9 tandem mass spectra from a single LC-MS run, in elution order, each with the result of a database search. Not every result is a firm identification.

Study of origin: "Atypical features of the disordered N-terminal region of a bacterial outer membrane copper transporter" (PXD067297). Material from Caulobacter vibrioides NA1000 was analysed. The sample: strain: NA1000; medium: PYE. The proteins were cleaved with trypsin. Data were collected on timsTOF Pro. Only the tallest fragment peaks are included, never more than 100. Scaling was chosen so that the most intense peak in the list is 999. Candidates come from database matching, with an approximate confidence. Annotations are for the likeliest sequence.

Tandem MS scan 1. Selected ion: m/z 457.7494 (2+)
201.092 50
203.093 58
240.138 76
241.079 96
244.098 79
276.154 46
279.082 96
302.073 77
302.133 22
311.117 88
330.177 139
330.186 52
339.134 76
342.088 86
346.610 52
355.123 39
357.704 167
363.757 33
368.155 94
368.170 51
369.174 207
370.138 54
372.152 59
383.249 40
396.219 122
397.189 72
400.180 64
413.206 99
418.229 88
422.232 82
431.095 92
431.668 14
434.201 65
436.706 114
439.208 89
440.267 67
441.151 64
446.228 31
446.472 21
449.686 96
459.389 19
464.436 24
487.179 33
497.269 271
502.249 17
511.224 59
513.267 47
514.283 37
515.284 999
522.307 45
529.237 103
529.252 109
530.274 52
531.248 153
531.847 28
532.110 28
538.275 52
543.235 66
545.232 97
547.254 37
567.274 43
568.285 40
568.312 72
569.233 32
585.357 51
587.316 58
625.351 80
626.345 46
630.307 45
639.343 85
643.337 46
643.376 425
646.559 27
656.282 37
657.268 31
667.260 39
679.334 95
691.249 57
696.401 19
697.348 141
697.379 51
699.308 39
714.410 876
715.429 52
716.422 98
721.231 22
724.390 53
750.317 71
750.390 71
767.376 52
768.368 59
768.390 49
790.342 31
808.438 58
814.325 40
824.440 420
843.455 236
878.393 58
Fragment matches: 276.154 [y2 +EK]; 418.229 [y4 +AA]; 515.284 [y5 +P]; 643.376 [y6 +K]; 714.410 [y7 +A]; 357.704 [y7^2]; 843.455 [y8 +E]; 422.232 [y8^2]; 497.269 [b5]; 568.312 [b6 +A]; 639.343 [b7 +A]; 768.390 [b8 +E]; 626.345 [y6-NH3]; 696.401 [y7-H2O]; 697.379 [y7-NH3]; 240.138 [b5-H2O^2]; 750.390 [b8-H2O]; 369.174 [int PAAE]
Peptide call: AEAKPAAEK, probability 99%
Organism: Caulobacter vibrioides; Order taken from the database: none

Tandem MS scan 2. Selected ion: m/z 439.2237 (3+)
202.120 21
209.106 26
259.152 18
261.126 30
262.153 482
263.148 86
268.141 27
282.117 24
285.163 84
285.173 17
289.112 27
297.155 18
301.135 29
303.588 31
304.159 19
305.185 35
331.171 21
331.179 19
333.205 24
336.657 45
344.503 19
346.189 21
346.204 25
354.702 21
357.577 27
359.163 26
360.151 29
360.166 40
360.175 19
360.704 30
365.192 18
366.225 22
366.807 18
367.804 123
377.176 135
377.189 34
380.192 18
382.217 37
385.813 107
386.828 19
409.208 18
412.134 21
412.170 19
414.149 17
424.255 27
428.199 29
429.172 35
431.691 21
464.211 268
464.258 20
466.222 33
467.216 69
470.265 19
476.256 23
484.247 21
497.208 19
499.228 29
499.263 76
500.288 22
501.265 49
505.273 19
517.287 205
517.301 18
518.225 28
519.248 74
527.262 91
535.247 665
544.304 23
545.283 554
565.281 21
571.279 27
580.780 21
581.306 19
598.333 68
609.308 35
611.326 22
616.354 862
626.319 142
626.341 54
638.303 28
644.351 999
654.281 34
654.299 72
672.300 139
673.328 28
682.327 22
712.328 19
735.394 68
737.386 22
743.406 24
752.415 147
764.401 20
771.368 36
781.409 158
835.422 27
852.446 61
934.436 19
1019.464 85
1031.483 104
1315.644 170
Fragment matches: 262.153 [y2 +SR]; 377.176 [y3 +N[Deamidated]]; 464.211 [y4 +S]; 535.247 [y5 +A]; 672.300 [y6 +H]; 336.657 [y6^2]; 771.368 [y7 +V]; 934.436 [y8 +Y]; 1031.483 [y9 +P]; 344.503 [y9^3]; 285.163 [b2 +QR]; 382.217 [b3 +P]; 545.283 [b4 +Y]; 644.351 [b5 +V]; 781.409 [b6 +H]; 852.446 [b7 +A]; 571.279 [b10^2 +SN[Deamidated]S]; 359.163 [y3-H2O]; 360.151 [y3-NH3]; 518.225 [y5-NH3]; 654.299 [y6-H2O]; 377.189 [y7-H2O^2]; 268.141 [b2-NH3]; 365.192 [b3-NH3]; 626.341 [b5-H2O]; 835.422 [b7-NH3]; 519.248 [b9-NH3^2]; 517.287 [a4]; 616.354 [a5]; 1315.644 [p]
Peptide call: QRPYVHASN[Deamidated]SR, probability 99%
Organism: Caulobacter vibrioides; Order taken from the database: Q1-R2

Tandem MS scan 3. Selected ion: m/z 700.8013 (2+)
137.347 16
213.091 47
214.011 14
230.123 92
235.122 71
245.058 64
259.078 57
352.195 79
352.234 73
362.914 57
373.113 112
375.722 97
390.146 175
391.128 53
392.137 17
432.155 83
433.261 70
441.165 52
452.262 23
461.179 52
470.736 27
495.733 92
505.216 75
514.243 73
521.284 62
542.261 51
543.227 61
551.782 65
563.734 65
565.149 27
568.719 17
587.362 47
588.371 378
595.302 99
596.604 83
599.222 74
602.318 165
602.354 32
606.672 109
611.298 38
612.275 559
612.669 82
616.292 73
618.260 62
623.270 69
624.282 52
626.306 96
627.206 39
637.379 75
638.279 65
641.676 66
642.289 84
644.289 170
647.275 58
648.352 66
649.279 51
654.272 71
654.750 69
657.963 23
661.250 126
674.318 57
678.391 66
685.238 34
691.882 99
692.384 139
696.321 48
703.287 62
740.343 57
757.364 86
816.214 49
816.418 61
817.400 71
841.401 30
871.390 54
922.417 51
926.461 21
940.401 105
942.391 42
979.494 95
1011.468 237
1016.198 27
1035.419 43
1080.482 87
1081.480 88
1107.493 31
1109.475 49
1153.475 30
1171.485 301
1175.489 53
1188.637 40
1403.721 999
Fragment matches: 390.146 [y3 +C[Carbamidomethyl]PN]; 461.179 [y4 +A]; 661.250 [y6 +EA]; 352.195 [b3 +LHT]; 611.298 [b5 +VC[Carbamidomethyl]]; 740.343 [b6 +E]; 940.401 [b8 +EA]; 1011.468 [b9 +A]; 1171.485 [b10 +C[Carbamidomethyl]]; 213.091 [y2-NH3]; 373.113 [y3-NH3]; 433.261 [b4-H2O]; 922.417 [b8-H2O]; 1153.475 [b10-H2O]
Peptide call: LHTVC[Carbamidomethyl]EEAAC[Carbamidomethyl]PN, probability 99%
Organism: Caulobacter vibrioides; Order taken from the database: L1-T3, V4-C5, E7-A8, P11-N12

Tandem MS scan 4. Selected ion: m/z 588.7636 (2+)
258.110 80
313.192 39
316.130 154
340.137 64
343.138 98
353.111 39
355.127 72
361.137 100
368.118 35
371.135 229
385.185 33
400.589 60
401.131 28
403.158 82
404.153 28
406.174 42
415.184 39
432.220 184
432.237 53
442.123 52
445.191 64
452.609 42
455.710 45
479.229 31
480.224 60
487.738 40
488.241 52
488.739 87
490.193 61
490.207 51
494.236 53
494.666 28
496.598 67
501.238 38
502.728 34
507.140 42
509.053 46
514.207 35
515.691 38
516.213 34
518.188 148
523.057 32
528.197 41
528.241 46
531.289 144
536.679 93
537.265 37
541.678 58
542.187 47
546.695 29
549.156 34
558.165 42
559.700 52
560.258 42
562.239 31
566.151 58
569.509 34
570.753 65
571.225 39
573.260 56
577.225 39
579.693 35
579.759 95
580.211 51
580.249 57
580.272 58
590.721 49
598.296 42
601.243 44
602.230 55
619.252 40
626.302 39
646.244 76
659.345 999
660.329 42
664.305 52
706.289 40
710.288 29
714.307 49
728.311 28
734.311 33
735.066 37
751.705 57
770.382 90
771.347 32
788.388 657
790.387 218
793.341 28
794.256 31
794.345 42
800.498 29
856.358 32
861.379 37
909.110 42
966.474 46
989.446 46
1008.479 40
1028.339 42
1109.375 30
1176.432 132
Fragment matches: 432.220 [y3 +EQR]; 531.289 [y4 +V]; 659.345 [y6 +AG]; 788.388 [y7 +E]; 487.738 [y8^2 +W]; 518.188 [b4]; 646.244 [b6 +AG]; 770.382 [y7-H2O]; 479.229 [y8-NH3^2]; 371.135 [b3-H2O]; 490.193 [a4]; 579.759 [p-H2O^2]; 580.249 [p-NH3^2]; 258.110 [int EAG]; 403.158 [int SWE]
Peptide call: DSWEAGVEQR, probability 98%
Organism: Caulobacter vibrioides; Order taken from the database: D1-S2, A5-G6, E8-R10

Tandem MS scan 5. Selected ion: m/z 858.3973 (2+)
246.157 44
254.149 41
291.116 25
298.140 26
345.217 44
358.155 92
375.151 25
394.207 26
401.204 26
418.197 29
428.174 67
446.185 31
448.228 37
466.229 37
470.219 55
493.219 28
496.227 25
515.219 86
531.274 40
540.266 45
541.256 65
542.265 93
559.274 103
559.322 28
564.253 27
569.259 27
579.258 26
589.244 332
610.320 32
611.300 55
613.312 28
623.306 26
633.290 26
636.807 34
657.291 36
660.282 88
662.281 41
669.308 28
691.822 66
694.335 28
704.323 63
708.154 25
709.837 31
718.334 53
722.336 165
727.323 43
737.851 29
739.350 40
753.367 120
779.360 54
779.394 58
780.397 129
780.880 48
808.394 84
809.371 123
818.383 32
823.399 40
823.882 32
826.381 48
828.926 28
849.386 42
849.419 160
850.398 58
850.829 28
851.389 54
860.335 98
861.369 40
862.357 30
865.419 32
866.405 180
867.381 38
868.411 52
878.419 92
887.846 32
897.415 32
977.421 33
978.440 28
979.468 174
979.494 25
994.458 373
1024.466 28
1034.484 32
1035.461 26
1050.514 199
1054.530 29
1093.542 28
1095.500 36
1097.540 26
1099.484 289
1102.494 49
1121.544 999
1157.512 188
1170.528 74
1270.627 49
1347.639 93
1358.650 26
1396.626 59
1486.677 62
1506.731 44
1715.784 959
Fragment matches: 246.157 [y2 +AR]; 623.306 [y5 +N[Deamidated]YV]; 809.371 [y7 +GE]; 866.405 [y8 +G]; 994.458 [y9 +Q]; 1157.512 [y10 +Y]; 579.258 [y10^2]; 1270.627 [y11 +L]; 1486.677 [y13 +ES]; 779.360 [y14^2 +A]; 446.185 [b5]; 559.274 [b6 +L]; 722.336 [b7 +Y]; 850.398 [b8 +Q]; 977.421 [y9-NH3]; 428.174 [b5-H2O]; 541.256 [b6-H2O]; 704.323 [b7-H2O]; 531.274 [a6]; 694.335 [a7]; 849.386 [p-H2O^2]; 1715.784 [p]; 375.151 [int SAES]; 401.204 [int AESL]
Peptide call: ASAESLYQGGEN[Deamidated]YVAR, probability 90%
Organism: Caulobacter vibrioides; Order taken from the database: A1-S2, E4-S5, G10-E11, N12-V14, A15-R16

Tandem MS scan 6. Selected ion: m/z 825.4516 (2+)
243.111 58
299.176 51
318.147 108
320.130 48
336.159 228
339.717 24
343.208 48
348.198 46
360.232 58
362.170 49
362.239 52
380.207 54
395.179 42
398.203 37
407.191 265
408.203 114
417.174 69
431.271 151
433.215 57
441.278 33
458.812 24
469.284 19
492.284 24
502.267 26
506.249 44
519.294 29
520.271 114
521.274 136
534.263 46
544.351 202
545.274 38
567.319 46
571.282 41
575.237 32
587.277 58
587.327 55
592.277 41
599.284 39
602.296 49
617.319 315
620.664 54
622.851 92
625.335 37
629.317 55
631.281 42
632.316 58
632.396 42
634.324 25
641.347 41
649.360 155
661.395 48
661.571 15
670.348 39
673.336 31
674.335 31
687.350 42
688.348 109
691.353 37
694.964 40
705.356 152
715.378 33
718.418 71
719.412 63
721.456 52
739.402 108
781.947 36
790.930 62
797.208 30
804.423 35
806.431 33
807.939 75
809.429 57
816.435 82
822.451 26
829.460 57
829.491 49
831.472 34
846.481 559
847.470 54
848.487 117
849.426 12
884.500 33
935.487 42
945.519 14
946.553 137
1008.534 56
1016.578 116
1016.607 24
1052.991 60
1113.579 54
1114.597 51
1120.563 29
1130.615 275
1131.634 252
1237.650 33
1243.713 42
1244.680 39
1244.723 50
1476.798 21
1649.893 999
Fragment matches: 360.232 [y2 +K[Carbamidomethyl]R]; 431.271 [y3 +A]; 544.351 [y4 +L]; 718.418 [y6 +SS]; 846.481 [y7 +Q]; 1016.578 [y9 +AV]; 1130.615 [y10 +N]; 1243.713 [y11 +I]; 739.402 [y13^2 +YA]; 336.159 [b3 +ATY]; 407.191 [b4 +A]; 520.271 [b5 +I]; 634.324 [b6 +N]; 705.356 [b7 +A]; 804.423 [b8 +V]; 343.208 [y2-NH3]; 829.460 [y7-NH3]; 1113.579 [y10-NH3]; 649.360 [y12-NH3^2]; 318.147 [b3-H2O]; 502.267 [b5-H2O]; 687.350 [b7-H2O]; 816.435 [p-H2O^2]; 1649.893 [p]; 1244.723 [y11 isotope]
Peptide call: ATYAINAVQSSLAK[Carbamidomethyl]R, probability 75%

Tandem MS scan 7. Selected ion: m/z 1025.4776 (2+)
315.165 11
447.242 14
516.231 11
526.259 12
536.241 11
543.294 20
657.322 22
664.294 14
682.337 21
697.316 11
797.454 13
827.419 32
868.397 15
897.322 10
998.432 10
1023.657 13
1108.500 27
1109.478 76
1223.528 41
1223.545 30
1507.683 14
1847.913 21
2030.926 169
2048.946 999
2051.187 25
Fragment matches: 1109.478 [y10]; 1223.528 [y11 +N]; 697.316 [y13^2 +GL]; 868.397 [y17^2]; 315.165 [b3 +VTN]; 657.322 [b7]; 827.419 [b9 +GL]; 664.294 [y6-H2O]
Peptide call: VTNIGGDGLNPNTDFSQ[Deamidated]GSR, probability 25%; else VTNIGGDGLNPN[Deamidated]TDFSQGSR, probability 20%; else VTNIGGDGLN[Deamidated]PNTDFSQGSR, probability 5%
The peaks do not settle the modification site.

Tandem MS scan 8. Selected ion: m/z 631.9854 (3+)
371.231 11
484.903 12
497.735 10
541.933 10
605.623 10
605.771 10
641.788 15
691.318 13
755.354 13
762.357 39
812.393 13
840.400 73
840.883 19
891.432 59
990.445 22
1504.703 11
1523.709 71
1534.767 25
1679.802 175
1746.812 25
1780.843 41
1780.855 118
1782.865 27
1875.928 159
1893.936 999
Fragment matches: 691.318 [y12^2]; 1523.709 [y14 +AA]; 762.357 [y14^2]; 1679.802 [y16 +GV]; 840.400 [y16^2]; 1780.855 [y17 +T]; 371.231 [b4]; 990.445 [b10]; 1504.703 [b15-H2O]; 1893.936 [p]
Peptide call: LTGVAAPINDYGAIQQPK with a potassium ion in place of a proton (+37.956 Da); the site is not settled, probability 40%

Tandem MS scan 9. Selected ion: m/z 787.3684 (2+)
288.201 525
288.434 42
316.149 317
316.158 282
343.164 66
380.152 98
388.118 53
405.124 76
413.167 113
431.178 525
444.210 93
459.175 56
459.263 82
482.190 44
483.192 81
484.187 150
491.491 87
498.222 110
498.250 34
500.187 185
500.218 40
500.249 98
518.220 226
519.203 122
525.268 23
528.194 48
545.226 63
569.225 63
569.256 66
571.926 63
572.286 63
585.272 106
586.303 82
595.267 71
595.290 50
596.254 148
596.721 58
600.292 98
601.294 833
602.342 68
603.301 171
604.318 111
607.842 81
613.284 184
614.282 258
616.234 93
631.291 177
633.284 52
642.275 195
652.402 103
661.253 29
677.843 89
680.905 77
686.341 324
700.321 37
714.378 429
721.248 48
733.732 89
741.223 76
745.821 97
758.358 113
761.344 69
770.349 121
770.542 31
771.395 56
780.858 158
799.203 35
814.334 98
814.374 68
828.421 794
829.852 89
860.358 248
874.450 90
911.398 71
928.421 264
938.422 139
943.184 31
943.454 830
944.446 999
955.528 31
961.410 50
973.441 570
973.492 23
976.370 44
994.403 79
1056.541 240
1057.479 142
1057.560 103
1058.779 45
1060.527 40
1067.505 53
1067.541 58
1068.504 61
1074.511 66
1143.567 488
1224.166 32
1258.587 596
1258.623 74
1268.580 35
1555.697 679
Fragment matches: 288.201 [y2 +LR]; 500.249 [y4 +N[Ammonia-loss]D]; 601.294 [y5 +T]; 714.378 [y6 +I]; 828.421 [y7 +N]; 943.454 [y8 +D]; 1056.541 [y9 +L]; 1143.567 [y10 +S]; 572.286 [y10^2]; 1258.587 [y11 +D]; 686.341 [y12^2 +I]; 316.149 [b3 +SDI]; 431.178 [b4 +D]; 631.291 [b6 +SL]; 860.358 [b8 +DN]; 973.441 [b9 +I]; 1074.511 [b10 +T]; 413.167 [b4-H2O]; 613.284 [b6-H2O]; 1057.479 [b10-NH3]; 603.301 [a6]; 343.164 [int LDN]; 444.210 [int DNIT]
Peptide call: SDIDSLDNITN[Ammonia-loss]DLR, probability 75%